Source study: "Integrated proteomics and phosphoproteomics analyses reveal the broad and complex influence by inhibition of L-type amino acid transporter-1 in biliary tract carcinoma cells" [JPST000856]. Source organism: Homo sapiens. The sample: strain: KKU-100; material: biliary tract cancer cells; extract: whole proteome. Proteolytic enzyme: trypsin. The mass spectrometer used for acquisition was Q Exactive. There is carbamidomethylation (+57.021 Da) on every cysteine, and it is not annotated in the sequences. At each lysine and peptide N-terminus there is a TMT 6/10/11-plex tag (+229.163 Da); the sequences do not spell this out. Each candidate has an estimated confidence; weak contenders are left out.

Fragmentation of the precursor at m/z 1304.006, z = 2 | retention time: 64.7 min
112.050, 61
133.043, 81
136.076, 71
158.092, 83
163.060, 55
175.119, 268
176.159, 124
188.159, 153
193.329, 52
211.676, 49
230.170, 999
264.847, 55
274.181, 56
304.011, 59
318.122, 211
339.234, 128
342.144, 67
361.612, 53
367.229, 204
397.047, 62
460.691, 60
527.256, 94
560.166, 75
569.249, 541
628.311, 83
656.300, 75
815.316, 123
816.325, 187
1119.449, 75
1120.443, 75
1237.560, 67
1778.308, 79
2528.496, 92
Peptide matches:
1. HCECSTDEVNSEDMDAYCR [probable, 90%]
Theoretical neutral mass: 2605.9981 Da
Intensity explained: 73%
Taxon: Homo sapiens
Fragment assignments: 175.12 (y1), 569.25 (y4), 815.32 (y6), 367.23 (b1), 527.26 (b2), 656.30 (b3), 816.33 (b4), 1119.45 (b7), 158.09 (y1-NH3), 318.12 (y2-NH3), 339.23 (a1), 628.31 (a3), 133.04 (C(cam) immonium), 136.08 (Y immonium), 230.17 (intact tag), 1120.44 (b7 13C)